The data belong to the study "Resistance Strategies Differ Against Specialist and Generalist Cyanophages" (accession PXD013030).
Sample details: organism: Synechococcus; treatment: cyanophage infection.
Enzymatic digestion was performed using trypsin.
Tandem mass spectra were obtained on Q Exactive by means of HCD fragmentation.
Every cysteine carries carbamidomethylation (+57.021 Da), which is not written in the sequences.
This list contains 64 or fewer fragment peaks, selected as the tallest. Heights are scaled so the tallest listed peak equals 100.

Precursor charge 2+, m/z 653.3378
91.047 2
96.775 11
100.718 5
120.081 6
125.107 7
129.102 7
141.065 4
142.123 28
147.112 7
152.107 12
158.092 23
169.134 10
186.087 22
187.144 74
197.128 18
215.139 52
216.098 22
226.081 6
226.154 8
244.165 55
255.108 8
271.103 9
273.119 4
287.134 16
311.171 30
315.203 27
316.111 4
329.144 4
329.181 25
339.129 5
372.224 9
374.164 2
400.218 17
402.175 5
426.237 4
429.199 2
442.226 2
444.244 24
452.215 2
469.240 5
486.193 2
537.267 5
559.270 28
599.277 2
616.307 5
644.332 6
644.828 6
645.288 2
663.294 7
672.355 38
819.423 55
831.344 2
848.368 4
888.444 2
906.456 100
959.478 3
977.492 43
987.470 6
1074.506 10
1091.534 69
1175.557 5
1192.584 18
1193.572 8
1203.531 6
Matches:
- LTNASFIN(+0.98)EAPK	0.99
Modifications: deamidation on N8 | Precursor mass error: -0.1 ppm | Matched intensity: 85% | Cleavages seen: 11 of 11 | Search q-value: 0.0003 | Residues the ladder does not order: none
Matched peaks:
immonium F: 120.081
y1-H2O: 129.102
y1: 147.112
NA-CO internal: 158.092
NA internal: 186.087
a2: 187.144
b2-H2O: 197.128
b2: 215.139
TN internal: 216.098
y2-H2O: 226.154
y2: 244.165
NAS-H2O internal: 255.108
NAS internal: 273.119
TNA internal: 287.134
b3-H2O: 311.171
y3: 315.203
N(+0.98)EA internal: 316.111
b3: 329.181
a4: 372.224
TNAS internal: 374.164
b4: 400.218
y4-H2O: 426.237
IN(+0.98)EA internal: 429.199
y4: 444.244
b5-H2O: 469.240
y10-H2O 2+: 537.267
y5: 559.270
b6-H2O: 616.307
precursor-H2O 2+: 644.332
precursor-NH3 2+: 644.828
y6: 672.355
y7: 819.423
y8-H2O: 888.444
y8: 906.456
y9-H2O: 959.478
y9: 977.492
y10-NH3: 1074.506
y10: 1091.534
y11-NH3: 1175.557
y11: 1192.584